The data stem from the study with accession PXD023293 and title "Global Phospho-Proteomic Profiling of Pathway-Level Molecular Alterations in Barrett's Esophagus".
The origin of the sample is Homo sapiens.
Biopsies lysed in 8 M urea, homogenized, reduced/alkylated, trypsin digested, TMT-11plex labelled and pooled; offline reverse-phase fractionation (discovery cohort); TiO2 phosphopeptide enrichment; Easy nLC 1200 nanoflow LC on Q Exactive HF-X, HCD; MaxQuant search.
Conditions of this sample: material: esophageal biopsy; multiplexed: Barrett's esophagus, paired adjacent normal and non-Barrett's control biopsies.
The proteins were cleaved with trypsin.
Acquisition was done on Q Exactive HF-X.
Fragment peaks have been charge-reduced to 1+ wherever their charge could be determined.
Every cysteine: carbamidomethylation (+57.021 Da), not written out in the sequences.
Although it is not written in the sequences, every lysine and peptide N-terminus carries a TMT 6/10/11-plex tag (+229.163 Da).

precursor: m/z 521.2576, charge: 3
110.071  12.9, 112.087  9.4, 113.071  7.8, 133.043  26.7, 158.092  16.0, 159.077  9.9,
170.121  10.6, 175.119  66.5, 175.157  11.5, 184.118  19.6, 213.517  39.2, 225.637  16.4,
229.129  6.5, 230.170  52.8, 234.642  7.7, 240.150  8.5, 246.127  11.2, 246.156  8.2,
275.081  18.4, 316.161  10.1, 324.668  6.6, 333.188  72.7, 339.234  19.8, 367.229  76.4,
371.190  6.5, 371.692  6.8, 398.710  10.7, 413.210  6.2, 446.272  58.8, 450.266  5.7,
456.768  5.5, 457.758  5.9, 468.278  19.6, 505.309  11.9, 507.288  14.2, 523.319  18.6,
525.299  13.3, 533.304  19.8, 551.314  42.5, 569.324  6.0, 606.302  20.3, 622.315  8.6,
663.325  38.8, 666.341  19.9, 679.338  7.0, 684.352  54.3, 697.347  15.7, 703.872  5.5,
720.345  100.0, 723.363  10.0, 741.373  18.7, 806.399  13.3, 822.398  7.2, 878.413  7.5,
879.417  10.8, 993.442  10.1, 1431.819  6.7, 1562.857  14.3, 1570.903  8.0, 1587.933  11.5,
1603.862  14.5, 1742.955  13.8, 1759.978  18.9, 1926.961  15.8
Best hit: HTTDGTGGCISAR
Certainty: near certain, 99%
Next best: nothing close
Molecular formula: C59[13C]4H105N20[15N]O23S | Calculated mass: 1560.7517 Da | Precursor error: -0.5 ppm | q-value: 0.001 | Taxon: Homo sapiens | Order taken from the database: none
Peak assignments: 175.119 is y(1), 246.156 is y(2), 333.188 is y(3), 446.272 is y(4), 606.302 is y(5), 663.325 is y(6), 720.345 is y(7), 878.413 is y(9), 993.442 is y(10), 367.229 is b(1), 184.118 is b(1)^2, 468.278 is b(2), 234.642 is b(2)^2, 569.324 is b(3), 684.352 is b(4), 741.373 is b(5), 371.190 is b(5)^2, 158.092 is y(1)-17, 229.129 is y(2)-17, 316.161 is y(3)-17, 450.266 is b(2)-18, 225.637 is b(2)-18^2, 551.314 is b(3)-18, 666.341 is b(4)-18, 723.363 is b(5)-18, 339.234 is a(1), 159.077 is internal GT, 275.081 is internal GGC, 110.071 is H immonium, 112.087 is R-17 immonium, 133.043 is C(cam) immonium, 230.170 is cleaved tag